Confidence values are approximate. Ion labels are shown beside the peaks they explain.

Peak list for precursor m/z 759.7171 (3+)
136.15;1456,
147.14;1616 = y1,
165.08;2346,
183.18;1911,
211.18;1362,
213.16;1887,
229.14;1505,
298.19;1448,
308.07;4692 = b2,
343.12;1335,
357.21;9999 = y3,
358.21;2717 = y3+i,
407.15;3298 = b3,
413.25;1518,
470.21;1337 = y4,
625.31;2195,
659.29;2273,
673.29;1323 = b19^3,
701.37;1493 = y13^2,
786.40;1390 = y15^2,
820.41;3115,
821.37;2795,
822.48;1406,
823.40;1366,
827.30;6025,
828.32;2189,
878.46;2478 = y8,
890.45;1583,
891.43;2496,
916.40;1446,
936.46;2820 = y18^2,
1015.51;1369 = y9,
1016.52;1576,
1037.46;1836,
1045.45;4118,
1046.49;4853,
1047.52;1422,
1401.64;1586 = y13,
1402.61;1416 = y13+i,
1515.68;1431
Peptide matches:
  M(+15.99)C(+57.02)VGIEGLEGSIHGHDVIPLK, probability 0.99
Elemental formula: C98H161N27O31S2; Monoisotopic mass: 2276.1293 Da; Precursor mass error: +0.1 ppm; Matched intensity: 40%; From protein: Transketolase-like (Tery_0721, Q118C1); Position in protein: 260-280; Organism: Trichodesmium erythraeum; Stretches of unproven order: M1-C2, G4-E6, G7-L8, E9-I12, G14-V17

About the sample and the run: Sample: Trichodesmium erythraeum IMS101. Proteins extracted, embedded in polyacrylamide tube gel, reduced, alkylated, trypsin digested, peptides extracted; label-free LC-MS/MS on Orbitrap Fusion. Digestion was done with trypsin. Recorded on Orbitrap Fusion. Fragment masses are of low resolution, good to about 0.5 m/z.